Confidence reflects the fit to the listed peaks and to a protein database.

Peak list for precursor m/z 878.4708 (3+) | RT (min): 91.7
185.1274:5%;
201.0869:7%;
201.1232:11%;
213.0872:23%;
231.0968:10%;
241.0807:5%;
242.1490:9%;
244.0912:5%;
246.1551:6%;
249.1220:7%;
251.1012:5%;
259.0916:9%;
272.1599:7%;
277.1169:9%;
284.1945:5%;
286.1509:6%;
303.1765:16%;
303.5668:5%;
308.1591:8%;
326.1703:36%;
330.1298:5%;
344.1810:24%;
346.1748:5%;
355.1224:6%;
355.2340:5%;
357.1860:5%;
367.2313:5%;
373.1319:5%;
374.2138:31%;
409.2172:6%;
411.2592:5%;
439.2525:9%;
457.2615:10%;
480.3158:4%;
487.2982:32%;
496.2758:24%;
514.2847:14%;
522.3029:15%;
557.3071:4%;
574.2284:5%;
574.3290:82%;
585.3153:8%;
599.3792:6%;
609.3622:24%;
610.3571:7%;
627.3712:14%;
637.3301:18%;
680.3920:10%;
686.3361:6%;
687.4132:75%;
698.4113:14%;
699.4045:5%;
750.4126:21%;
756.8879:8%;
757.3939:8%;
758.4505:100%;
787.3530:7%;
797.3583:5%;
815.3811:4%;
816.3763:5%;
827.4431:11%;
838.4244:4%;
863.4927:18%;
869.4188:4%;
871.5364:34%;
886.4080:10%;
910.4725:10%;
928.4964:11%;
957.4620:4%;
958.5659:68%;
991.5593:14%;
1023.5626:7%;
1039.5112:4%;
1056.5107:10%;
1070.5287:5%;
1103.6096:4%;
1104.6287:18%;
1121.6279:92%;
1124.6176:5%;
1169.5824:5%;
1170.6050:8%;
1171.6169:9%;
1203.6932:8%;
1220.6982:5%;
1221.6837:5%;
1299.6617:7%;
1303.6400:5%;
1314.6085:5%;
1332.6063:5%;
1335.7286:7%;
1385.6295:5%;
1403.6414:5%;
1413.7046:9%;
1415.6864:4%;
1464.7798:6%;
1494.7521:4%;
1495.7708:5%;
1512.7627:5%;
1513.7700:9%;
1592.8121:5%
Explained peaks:
303.1765  y2 +QR
374.2138  y3 +A
487.2982  y4 +L
574.3290  y5 +S
687.4132  y6 +L
758.4505  y7 +A
871.5364  y8 +I
958.5659  y9 +S
1121.6279  y10 +Y
1220.6982  y11 +V
1592.8121  y14 +EEN
231.0968  b2 +ET
344.1810  b3 +I
457.2615  b4 +L
514.2847  b5 +G
627.3712  b6 +L
698.4113  b7 +A
827.4431  b8 +E
928.4964  b9 +T
1299.6617  b12 +LEE
1413.7046  b13 +N
1512.7627  b14 +V
286.1509  y2-NH3
357.1860  y3-NH3
557.3071  y5-NH3
1103.6096  y10-H2O
213.0872  b2-H2O
326.1703  b3-H2O
439.2525  b4-H2O
496.2758  b5-H2O
609.3622  b6-H2O
680.3920  b7-H2O
1023.5626  b10-H2O
1494.7521  b14-H2O
185.1274  internal-LA
201.0869  internal-AE
201.1232  internal-SI
241.0807  internal-EE-H2O
242.1490  internal-GLA
244.0912  internal-EN
251.1012  internal-YS
259.0916  internal-EE
272.1599  internal-SIA
284.1945  internal-ILG
355.1224  internal-EEN-H2O
355.2340  internal-LGLA
373.1319  internal-EEN
1513.7700  b14 iso1
Rank 1: ETILGLAETLEENVYSIALSLAQR
Confidence: near certain
Other contenders: none
Mods: none; Formula: C116H193N29O40; Monoisotopic mass: 2632.3960 Da; Intensity explained: 71%; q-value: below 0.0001; Protein: NBAS subunit of NRZ tethering complex (NBAS, A0A3Q1MF39); Protein positions: 1447-1470

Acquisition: Sample organism: Bos taurus. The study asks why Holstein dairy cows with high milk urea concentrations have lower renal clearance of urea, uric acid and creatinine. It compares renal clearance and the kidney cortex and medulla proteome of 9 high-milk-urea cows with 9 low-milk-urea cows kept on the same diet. Experimental condition: strain: German Holstein; material: kidney cortex and medulla; medium: total mixed ration, 15% crude protein. The peptides result from digestion with trypsin. The experiment used Q Exactive HF as its mass spectrometer.